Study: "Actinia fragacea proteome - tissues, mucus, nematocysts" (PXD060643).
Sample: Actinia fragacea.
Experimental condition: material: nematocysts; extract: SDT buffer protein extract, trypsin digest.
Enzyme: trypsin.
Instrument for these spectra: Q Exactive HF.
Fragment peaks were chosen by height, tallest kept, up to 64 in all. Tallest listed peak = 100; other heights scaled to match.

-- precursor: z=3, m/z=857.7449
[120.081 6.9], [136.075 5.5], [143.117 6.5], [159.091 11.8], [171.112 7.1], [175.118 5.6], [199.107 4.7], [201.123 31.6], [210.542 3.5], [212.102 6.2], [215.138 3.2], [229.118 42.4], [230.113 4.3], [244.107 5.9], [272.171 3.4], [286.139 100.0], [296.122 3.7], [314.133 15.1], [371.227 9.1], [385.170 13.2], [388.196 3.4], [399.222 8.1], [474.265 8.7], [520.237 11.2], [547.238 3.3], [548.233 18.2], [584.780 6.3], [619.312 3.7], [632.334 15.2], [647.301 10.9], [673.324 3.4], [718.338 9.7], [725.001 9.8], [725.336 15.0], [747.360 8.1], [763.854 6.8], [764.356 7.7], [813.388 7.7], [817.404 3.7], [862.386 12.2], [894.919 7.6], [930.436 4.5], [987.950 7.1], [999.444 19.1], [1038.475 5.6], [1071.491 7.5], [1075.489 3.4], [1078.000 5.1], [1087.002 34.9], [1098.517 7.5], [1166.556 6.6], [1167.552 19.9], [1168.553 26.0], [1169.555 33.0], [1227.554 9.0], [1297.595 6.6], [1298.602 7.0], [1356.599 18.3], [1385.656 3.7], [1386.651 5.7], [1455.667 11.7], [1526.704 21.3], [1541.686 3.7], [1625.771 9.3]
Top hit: DLGLPTDAYVAVEEVHDDGTPTTR
How sure: 99%
Modified residues: none
Chemical formula: C110H171N29O42
Backbone bonds with an ion: 19 of 23
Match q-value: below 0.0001
Neutral mass: 2570.213 Da
Residues whose order the peaks leave open: D1-L2, G19-T20, P21-T23
Fragment ions: y1 = 175.118 | y4 = 474.265 | y6 = 632.334 | y7 = 747.360 | y8 = 862.386 | y9 = 999.444 | y10 = 1098.517 | y11 = 1227.554 | y12 = 1356.599 | y13 = 1455.667 | y14 = 1526.704 | y14^2+ = 763.854 | y15 = 1625.771 | y15^2+ = 813.388 | y16^2+ = 894.919 | y17^2+ = 930.436 | y18^2+ = 987.950 | y19^2+ = 1038.475 | y20^2+ = 1087.002 | b2 = 229.118 | b3 = 286.139 | b4 = 399.222 | y20-H2O^2+ = 1078.000 | a2 = 201.123 | a4 = 371.227 | int. LG-CO = 143.117 | int. LG = 171.112 | int. PT = 199.107 | int. PTD-H2O = 296.122 | int. PTD = 314.133 | int. PTDA = 385.170 | int. PTDAY = 548.233 | int. PTDAYV = 647.301 | Y immonium = 136.075 | y14^2+ 13C = 764.356